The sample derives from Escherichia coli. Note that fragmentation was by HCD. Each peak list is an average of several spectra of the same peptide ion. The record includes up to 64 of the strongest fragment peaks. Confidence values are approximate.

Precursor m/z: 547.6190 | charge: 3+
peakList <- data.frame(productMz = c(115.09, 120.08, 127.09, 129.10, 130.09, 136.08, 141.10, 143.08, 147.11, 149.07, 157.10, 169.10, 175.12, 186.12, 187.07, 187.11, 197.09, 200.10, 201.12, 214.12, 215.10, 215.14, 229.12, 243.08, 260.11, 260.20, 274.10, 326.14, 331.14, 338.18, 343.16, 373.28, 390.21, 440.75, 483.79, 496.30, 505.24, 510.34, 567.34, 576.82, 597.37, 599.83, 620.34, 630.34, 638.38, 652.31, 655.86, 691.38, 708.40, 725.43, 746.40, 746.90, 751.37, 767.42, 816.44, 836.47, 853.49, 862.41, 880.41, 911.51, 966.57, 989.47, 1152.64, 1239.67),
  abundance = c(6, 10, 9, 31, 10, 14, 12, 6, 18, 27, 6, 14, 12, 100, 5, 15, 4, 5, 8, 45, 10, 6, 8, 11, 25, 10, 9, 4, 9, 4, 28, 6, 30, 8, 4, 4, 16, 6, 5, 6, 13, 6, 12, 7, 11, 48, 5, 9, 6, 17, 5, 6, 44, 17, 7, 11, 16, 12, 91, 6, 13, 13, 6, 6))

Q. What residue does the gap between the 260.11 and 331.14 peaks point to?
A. Gap 71.03: alanine (A), residue mass 71.04.

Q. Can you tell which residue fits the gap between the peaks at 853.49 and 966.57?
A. They sit 113.08 apart, and that matches leucine or isoleucine (L/I) (residue mass 113.08).

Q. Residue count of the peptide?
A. Peptide length = 15 residues.

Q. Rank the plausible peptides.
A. MQAASGQ(+0.98)LQQSHLLK
Match confidence: confident

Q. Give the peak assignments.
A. {"y1-H2O": 129.10, "y1-NH3": 130.09, "y1": 147.11, "b2-NH3": 243.08, "b2": 260.11, "y2": 260.20, "int(SGQ(+0.98))": 274.10, "b3": 331.14, "int(SHL)": 338.18, "y3": 373.28, "y8++": 483.79, "y4": 510.34, "y10++": 576.82, "y5": 597.37, "y11++": 620.34, "y12++": 655.86, "y13++": 691.38, "y6-NH3": 708.40, "y6": 725.43, "y14-H2O++": 746.40, "y14-NH3++": 746.90, "y7-NH3": 836.47, "y7": 853.49, "y8": 966.57, "y10": 1152.64, "y11": 1239.67}

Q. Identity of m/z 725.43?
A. m/z 725.43 is due to y6, that is, the last 6 residues (QSHLLK), charge 1+.